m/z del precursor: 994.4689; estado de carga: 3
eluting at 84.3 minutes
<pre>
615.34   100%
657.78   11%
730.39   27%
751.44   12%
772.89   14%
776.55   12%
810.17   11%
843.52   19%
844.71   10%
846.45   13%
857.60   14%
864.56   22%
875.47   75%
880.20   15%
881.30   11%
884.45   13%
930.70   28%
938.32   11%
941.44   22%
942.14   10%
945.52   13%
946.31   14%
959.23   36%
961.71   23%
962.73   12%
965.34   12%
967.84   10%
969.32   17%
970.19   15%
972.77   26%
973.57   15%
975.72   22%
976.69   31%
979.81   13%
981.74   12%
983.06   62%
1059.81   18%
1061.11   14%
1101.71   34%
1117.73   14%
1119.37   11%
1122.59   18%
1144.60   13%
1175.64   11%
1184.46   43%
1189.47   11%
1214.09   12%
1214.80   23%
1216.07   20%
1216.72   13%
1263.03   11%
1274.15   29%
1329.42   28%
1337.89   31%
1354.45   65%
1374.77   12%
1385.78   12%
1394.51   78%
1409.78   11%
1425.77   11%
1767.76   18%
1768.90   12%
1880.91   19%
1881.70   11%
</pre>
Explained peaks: y5 615.34, y6 730.39, y7 843.52, y8 972.77, y9 1101.71, y10 1214.80, y15 2+ 880.20, y16 2+ 930.70, y18 2+ 1059.81, y21 2+ 1216.07, y23 2+ 1337.89, y24 2+ 1394.51, b7 751.44, b8 864.56, b10 1122.59, b13 1425.77, b16 1767.76, b16 2+ 884.45, b17 1880.91, b21 2+ 1184.46, b24 2+ 1354.45, b8-H2O 846.45, b16-H2O 2+ 875.47, b19-H2O 2+ 1061.11, b20-H2O 2+ 1117.73, y7 M+1 844.71, y8 M+1 973.57, b16 M+1 1768.90
Peptide candidates:
1. GHLQDEAIEETSDENVIEEIDPKDQK (almost certain)
Modified residues: none; Calculated mass: 2980.3785 Da; Precursor mass error: +2.1 ppm; Backbone bonds with an ion: 15 of 25; From protein: Protein GrpE (grpE, A6QHC4); Location: 37-62; Taxon: Staphylococcus aureus; Order not fixed by the main ion series: G1-H2, Q4-D5, E6-A7, S12-D13, E14-V16, P22-D24, Q25-K26

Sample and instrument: The sample was taken from Staphylococcus aureus subsp. aureus str. Newman. Conditions of this sample: strain: Newman; material: cells; medium: chemically defined medium without methionine; treatment: methionine addition after methionine deprivation; dose: 10 mM methionine; time: 240 min after methionine addition; method: Orbitrap Elite, label-free. The digest was prepared with trypsin. Peptides were fragmented with CID. Low-resolution MS/MS; allow 0.5 m/z on fragment masses.